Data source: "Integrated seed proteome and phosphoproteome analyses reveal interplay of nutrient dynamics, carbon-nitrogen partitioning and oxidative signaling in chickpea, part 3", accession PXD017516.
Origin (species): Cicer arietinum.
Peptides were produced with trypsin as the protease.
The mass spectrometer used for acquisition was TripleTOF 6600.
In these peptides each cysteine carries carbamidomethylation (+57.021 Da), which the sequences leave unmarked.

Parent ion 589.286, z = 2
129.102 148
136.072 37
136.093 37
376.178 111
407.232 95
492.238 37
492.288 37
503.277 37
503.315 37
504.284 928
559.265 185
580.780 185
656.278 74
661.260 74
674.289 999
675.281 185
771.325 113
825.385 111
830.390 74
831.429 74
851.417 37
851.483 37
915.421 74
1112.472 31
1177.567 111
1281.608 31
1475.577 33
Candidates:
1. TRWDDPPYK | fairly confident
Modifications: none
Calculated monoisotopic mass: 1176.5564 Da
Matched intensity: 69%
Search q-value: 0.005
From protein: alpha-D-xyloside xylohydrolase (LOC101494739, A0A1S2XM27)
Residues: 491-499
Taxon: Cicer arietinum
Annotation:
129.102 y(1)-H2O
407.232 y(3)
504.284 y(4)
559.265 b(4)
580.780 p-NH3++
656.278 b(5)-H2O
674.289 b(5)
1177.567 p